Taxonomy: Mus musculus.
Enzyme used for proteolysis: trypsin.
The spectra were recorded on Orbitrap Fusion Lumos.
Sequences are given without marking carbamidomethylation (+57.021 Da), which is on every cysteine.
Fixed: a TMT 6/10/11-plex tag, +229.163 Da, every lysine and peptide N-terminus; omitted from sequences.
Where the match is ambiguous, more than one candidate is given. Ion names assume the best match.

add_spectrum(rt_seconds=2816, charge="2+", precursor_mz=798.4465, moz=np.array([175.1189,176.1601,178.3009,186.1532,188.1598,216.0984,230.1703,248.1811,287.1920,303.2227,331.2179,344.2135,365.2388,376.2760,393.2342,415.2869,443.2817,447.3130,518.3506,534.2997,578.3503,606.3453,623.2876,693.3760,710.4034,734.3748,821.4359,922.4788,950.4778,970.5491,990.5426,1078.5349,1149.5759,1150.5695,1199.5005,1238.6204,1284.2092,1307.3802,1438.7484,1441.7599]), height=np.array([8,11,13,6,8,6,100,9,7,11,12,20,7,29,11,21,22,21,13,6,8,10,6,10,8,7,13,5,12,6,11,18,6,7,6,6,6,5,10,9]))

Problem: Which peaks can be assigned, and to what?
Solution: 376.28 -> y1, 447.31 -> y2, 518.35 -> y3, 990.54 -> y7, 287.19 -> b1, 344.21 -> b2, 443.28 -> b3, 606.35 -> b4, 693.38 -> b5, 821.44 -> b6, 950.48 -> b7, 1078.53 -> b8, 1149.58 -> b9, 415.29 -> a3, 578.35 -> a4, 922.48 -> a7, 216.10 -> internal SQ, 230.17 -> cleaved tag, 1150.57 -> b9 iso1

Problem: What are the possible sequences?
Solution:
* GGVYSQEQAAK (0.99)

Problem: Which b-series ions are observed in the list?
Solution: b1, b2, b3, b4, b5, b6, b7, b8 and b9.